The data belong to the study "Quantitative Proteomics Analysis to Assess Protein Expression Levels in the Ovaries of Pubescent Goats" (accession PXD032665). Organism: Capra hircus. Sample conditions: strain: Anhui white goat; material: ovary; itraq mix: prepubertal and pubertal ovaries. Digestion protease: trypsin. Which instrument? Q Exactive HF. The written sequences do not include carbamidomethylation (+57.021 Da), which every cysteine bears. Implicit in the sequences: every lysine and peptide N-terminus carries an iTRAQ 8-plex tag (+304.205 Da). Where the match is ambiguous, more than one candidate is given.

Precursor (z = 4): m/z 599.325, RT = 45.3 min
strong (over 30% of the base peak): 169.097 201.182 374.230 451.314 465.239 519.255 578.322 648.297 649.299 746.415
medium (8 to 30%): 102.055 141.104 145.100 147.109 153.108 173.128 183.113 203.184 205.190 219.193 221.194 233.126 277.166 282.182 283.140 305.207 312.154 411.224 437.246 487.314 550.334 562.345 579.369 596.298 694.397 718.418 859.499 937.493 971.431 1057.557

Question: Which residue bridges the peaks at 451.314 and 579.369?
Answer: Gap of 128.055 observed, consistent with residue mass 128.059 for glutamine (Q).

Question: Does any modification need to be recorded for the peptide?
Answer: No.

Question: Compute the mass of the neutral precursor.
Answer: By the relation M = (m/z − 1.00728) × 4, M is 2393.271 Da.

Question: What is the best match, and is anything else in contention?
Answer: CIPALESITPANEDQK
Conf.: confident, 99%

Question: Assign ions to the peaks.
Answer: 451.314 -> y1, 579.369 -> y2, 694.397 -> y3, 937.493 -> y5, 465.239 -> b1, 578.322 -> b2, 746.415 -> b4, 859.499 -> b5, 562.345 -> y2-NH3, 1057.557 -> b7-H2O, 437.246 -> a1, 550.334 -> a2, 718.418 -> a4, 169.097 -> PA internal, 283.140 -> PAN internal, 102.055 -> imm E, 305.207 -> cleaved tag

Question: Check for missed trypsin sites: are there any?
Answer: No.

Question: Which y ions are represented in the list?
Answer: y1, y2, y3 and y5.